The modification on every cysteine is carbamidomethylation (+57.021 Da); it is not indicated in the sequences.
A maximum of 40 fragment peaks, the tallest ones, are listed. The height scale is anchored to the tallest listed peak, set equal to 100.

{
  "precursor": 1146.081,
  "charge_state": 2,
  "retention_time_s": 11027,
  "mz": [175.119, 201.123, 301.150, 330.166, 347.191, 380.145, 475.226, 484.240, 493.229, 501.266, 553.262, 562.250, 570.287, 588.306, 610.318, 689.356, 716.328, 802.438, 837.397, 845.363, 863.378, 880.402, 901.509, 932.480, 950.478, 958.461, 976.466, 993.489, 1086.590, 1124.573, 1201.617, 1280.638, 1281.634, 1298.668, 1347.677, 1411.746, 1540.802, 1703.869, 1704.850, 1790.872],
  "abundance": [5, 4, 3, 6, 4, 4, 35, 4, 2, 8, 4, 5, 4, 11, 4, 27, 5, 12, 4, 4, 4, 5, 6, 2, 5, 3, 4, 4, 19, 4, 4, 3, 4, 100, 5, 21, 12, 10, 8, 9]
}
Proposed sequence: [Carbamyl]-SLEKSYELPDGQVITIGNER (prob. 0.70); or SLEK[Carbamyl]SYELPDGQVITIGNER (prob. 0.30)
Neutral mass: 2290.147 Da
Marked peaks, assuming the first:
y(1): 175.12
y(4): 475.23
y(6): 689.36
y(7): 802.44
y(8): 901.51
y(10): 1086.59
y(11): 1201.62
y(12): 1298.67
y(13): 1411.75
y(14): 1540.80
y(16): 1790.87
b(4): 501.27
b(7): 880.40
b(8): 993.49
y(12)-NH3: 1281.63
b(4)-NH3: 484.24
b(5)-H2O: 570.29
b(7)-NH3: 863.38
b(8)-NH3: 976.47
int(SYE): 380.15
int(SYEL): 493.23
int(PDGQVI): 610.32

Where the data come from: Sample source (organism): Homo sapiens. Fragmentation was done with HCD.